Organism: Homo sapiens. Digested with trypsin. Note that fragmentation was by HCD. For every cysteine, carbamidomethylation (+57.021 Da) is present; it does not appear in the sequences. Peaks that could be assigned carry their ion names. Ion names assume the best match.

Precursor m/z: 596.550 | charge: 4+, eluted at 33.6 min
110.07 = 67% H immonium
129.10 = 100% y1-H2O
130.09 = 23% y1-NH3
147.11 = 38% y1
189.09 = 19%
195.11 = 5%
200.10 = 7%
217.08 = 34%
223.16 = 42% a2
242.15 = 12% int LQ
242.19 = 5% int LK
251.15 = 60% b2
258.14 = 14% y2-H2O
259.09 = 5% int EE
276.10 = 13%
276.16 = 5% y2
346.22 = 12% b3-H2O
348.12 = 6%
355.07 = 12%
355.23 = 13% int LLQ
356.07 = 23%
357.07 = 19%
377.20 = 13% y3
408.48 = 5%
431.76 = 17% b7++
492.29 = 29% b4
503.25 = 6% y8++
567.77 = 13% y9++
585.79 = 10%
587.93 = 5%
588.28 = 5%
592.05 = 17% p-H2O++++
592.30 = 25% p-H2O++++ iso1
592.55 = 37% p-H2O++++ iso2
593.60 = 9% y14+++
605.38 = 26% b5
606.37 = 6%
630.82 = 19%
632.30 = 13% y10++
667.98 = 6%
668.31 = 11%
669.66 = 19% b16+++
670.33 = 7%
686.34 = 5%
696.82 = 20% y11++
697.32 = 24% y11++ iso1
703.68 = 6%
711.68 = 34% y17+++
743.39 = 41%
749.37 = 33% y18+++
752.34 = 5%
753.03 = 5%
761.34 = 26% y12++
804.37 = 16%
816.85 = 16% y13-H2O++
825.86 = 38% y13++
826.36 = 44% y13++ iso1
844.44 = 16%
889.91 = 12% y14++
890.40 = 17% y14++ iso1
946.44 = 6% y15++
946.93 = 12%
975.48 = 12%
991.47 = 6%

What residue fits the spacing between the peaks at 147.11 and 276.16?
The peaks are 129.05 apart, matching glutamate (E) with residue mass 129.04.

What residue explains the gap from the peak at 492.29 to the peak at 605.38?
The interval measures 113.09 and matches leucine or isoleucine (L/I), residue mass 113.08.

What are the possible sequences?
HLLQLKEEEEETNRQETEK (firm, 99%)